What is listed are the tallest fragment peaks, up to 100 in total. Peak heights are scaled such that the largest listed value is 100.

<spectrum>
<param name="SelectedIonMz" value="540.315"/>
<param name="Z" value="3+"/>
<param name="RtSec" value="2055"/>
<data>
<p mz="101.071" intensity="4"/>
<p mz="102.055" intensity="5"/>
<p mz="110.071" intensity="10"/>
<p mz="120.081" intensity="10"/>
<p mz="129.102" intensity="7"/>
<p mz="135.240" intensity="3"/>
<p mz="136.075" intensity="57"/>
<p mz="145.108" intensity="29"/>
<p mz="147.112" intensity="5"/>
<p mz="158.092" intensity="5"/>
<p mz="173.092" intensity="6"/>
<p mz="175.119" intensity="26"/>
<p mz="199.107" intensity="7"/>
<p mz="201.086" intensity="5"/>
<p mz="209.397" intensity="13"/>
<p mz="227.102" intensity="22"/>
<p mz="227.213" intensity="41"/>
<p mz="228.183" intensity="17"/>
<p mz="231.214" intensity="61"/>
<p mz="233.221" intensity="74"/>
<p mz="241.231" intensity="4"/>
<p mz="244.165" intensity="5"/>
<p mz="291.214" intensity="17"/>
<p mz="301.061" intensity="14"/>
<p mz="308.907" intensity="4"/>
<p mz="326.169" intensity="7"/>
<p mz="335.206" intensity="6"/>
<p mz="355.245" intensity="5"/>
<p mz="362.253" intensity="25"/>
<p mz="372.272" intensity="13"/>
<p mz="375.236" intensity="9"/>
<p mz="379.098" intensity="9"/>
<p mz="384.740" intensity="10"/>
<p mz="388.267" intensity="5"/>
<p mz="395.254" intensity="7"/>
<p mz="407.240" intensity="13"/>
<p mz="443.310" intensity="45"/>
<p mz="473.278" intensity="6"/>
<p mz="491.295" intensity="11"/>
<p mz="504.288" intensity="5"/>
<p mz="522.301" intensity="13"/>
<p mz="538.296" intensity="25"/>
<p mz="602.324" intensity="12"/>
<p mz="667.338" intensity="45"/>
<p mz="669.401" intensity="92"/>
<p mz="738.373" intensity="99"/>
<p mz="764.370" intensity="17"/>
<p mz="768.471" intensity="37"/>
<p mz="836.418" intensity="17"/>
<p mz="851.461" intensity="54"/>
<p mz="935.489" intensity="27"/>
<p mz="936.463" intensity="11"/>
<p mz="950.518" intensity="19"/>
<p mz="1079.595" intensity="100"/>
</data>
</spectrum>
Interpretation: K[iTRAQ4plex]VAPEVIAEYTVR
Confidence in the match: high
Could also be: [iTRAQ4plex]-KVAPEVIAEYTVR [very low]
These differ only in where the modification sits.
Monoisotopic mass: 1617.9212 Da | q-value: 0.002
Interpreted peaks for the leading candidate:
ion	m/z
y6	738.373
b5	669.401
Imm-Y	136.075
y7	851.461
b3	443.310
y5	667.338
b6	768.471
whole tag	145.108
y1	175.119
y4	538.296
int PE	227.102
y8	950.518
b2	372.272
b6²⁺	384.740
y3	375.236
int PEV	326.169
int PE-CO	199.107
int AE-CO	173.092
b5²⁺	335.206
y1-NH3	158.092
b2-NH3	355.245
Imm-E	102.055
int AE	201.086

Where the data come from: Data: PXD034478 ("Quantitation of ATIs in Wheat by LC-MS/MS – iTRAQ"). Species listed for the study: Triticum aestivum and Triticum turgidum subsp. durum. Amylase/trypsin inhibitors (ATIs) were silenced in common wheat (Bobwhite, by RNAi) and durum wheat (Svevo, by CRISPR-Cas9 editing), and controls and silenced lines were compared by several LC-MS/MS quantitation approaches. In this iTRAQ dataset each durum or common wheat repetition combined the control cultivar (two channels) and one silenced line (two channels) in a 4-plex, fractionated into 12 high-pH fractions. Sample conditions: material: wholemeal flour (grain); extract: total extractable protein (50% 1-propanol, Tris-HCl, DTT), tryptic peptides; itraq mix: control cultivar (114, 116) and ATI-silenced line (115, 117). For digestion, trypsin was used. The mass spectrometer was Q Exactive HF.